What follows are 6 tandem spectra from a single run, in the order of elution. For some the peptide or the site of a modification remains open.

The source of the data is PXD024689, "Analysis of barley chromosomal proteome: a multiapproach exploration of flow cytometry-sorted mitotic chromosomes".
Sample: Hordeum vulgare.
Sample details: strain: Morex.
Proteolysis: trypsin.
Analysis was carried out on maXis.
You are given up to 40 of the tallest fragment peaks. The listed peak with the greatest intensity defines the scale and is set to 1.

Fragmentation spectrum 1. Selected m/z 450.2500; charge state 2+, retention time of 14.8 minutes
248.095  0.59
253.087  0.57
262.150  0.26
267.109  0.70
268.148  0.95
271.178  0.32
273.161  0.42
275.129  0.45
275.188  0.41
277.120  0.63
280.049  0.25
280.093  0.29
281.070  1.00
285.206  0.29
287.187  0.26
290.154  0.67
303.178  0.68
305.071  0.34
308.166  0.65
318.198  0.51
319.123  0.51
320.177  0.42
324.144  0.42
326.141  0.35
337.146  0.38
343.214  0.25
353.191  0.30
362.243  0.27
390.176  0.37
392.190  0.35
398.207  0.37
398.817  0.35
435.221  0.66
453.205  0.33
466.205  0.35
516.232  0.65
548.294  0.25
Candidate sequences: no confident match
Precursor neutral mass: 898.485 Da

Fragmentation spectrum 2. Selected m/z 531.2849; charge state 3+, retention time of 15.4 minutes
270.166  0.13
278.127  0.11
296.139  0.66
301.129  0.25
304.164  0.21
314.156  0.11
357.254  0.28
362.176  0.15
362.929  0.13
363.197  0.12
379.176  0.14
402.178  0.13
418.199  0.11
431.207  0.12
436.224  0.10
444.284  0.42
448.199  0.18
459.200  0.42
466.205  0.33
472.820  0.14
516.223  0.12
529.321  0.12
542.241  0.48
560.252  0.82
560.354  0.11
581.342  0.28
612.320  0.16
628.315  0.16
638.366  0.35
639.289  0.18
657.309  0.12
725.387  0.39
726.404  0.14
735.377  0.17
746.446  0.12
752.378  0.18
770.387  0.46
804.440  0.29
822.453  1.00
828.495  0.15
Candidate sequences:
1) TGHYTPLPSGHSPLK (prob. 99%)
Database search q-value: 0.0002 | Precursor neutral mass: 1590.833 Da
Fragment matches: 278.127 -> b(3)-18; 296.139 -> b(3); 301.129 -> HY internal; 357.254 -> y(3); 362.176 -> YTP internal; 363.197 -> y(7)^2; 379.176 -> PSGH internal; 402.178 -> HYT internal; 431.207 -> a(4); 444.284 -> y(4); 459.200 -> b(4); 466.205 -> PSGHS internal; 542.241 -> b(5)-18; 560.252 -> b(5); 581.342 -> y(5); 638.366 -> y(6); 639.289 -> b(6)-18; 657.309 -> b(6); 725.387 -> y(7); 752.378 -> b(7)-18; 770.387 -> b(7); 804.440 -> y(8)-18; 822.453 -> y(8)

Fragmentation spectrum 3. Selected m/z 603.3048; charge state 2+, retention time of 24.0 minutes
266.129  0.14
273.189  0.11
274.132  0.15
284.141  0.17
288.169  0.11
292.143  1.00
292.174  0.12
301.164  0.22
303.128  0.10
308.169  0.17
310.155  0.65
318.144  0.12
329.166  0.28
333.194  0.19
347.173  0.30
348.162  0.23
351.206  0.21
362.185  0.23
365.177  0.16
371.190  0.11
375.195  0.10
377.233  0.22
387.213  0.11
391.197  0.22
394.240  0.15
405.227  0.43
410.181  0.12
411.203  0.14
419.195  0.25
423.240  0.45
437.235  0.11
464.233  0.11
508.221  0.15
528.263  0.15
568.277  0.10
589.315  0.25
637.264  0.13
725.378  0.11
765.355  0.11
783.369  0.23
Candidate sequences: no peptide assigned
Precursor neutral mass: 1204.595 Da

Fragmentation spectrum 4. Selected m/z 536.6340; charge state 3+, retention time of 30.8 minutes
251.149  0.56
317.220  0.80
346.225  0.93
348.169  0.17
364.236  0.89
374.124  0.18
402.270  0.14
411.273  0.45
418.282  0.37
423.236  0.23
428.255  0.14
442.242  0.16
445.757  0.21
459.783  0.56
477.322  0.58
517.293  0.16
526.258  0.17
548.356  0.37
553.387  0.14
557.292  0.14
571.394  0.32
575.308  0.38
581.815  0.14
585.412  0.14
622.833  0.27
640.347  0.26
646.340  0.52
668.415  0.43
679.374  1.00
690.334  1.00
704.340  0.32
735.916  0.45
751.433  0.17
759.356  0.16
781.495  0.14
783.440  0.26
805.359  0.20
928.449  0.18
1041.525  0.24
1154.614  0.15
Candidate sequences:
1) HLLLM[Oxidation]APVNRGNTR (prob. 70%)
2) anything else (prob. 30%)
Precursor neutral mass: 1606.880 Da
Fragment matches: 251.149 -> b(2); 346.225 -> b(3)-18; 364.236 -> b(3); 477.322 -> b(4); 557.292 -> y(10)-18^2; 622.833 -> y(11)^2; 679.374 -> y(12)^2; 735.916 -> y(13)^2

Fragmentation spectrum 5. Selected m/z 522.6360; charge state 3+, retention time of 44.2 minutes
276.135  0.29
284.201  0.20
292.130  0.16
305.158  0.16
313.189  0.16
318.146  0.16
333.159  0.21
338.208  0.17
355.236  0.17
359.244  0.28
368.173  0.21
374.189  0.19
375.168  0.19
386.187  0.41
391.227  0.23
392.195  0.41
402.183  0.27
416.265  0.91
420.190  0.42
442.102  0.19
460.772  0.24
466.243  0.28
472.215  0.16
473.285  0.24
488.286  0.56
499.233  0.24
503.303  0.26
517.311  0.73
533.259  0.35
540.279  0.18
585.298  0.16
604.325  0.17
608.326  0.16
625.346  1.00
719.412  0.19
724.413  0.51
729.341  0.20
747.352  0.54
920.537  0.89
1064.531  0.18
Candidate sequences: not identified
Precursor neutral mass: 1564.886 Da

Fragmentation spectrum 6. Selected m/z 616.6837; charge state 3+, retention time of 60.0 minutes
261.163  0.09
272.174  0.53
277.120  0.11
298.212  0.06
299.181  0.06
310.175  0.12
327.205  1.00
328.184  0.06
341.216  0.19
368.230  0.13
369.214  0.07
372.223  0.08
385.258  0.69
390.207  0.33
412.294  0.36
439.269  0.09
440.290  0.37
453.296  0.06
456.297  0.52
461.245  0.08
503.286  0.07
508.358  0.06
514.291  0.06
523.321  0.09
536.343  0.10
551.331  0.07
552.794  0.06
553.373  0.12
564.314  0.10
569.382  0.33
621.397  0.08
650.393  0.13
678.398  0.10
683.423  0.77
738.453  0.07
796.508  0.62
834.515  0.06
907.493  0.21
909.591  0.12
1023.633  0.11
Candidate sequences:
1) IFEIAPAAKPMFPFLR (prob. 35%)
2) anything else (prob. 65%)
Precursor neutral mass: 1847.029 Da
Fragment matches: 261.163 -> b(2); 390.207 -> b(3); 503.286 -> b(4); 907.493 -> y(7)